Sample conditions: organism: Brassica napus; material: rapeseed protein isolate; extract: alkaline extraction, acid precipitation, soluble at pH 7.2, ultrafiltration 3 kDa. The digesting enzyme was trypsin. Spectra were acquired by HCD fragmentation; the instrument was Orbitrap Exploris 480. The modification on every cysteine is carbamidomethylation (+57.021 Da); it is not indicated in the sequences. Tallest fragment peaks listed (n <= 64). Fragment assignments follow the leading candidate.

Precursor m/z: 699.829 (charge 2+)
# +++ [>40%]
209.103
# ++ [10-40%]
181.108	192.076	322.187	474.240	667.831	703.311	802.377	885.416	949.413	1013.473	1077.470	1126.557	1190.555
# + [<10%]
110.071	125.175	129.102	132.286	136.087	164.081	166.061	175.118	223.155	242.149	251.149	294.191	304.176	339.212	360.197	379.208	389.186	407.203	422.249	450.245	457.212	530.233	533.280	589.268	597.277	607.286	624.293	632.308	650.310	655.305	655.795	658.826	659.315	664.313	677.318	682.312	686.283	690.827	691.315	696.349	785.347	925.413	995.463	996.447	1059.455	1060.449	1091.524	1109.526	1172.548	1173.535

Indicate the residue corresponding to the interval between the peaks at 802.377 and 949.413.
The residue mass of methionine (M) with oxidation is 147.035, which matches the gap of 147.036.

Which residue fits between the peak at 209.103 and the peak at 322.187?
A difference of 113.084 is observed; it matches leucine or isoleucine (L/I), residue mass 113.084.

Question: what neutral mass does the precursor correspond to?
1397.643 Da, from (m/z − 1.00728) × 2.

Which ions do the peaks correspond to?
m/z 209.103: b2
m/z 1126.557: y10-CH4SO
m/z 322.187: b3
m/z 1013.473: y9-CH4SO
m/z 1190.555: y10
m/z 1077.470: y9
m/z 474.240: y4
m/z 667.831: parent-CH4SO++
m/z 885.416: y8-CH4SO
m/z 802.377: y7
m/z 703.311: y6
m/z 181.108: a2
m/z 949.413: y8
m/z 664.313: y11++
m/z 110.071: Imm-H
m/z 450.245: b4
m/z 1060.449: y9-NH3
m/z 632.308: y11-CH4SO++
m/z 175.118: y1
m/z 223.155: int HI-CO
m/z 691.315: parent-NH3++
m/z 597.277: b5
m/z 304.176: b3-H2O
m/z 589.268: y5
m/z 251.149: int HI
m/z 925.413: b8
m/z 242.149: int IQ
m/z 696.349: b6
m/z 1059.455: y9-H2O
m/z 360.197: y3
m/z 1173.535: y10-NH3
m/z 655.795: y11-NH3++
m/z 379.208: int HIQ
m/z 422.249: a4
m/z 530.233: y9-H2O++
m/z 686.283: y6-NH3
m/z 1172.548: y10-H2O
m/z 785.347: y7-NH3
m/z 457.212: y4-NH3
m/z 533.280: b5-CH4SO
m/z 294.191: a3
m/z 690.827: parent-H2O++
m/z 655.305: y11-H2O++
m/z 389.186: int IQM(ox)

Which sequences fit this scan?
AHIQM(ox)VNDNGQR
How sure: secure, 99%
Lower-ranked matches: none in contention

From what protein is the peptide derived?
11S globulin (DARMORV10_A10P02410.1, A0A817AT64, Brassica napus), residues 368 to 379 (not unique: other genes encoding it, 4).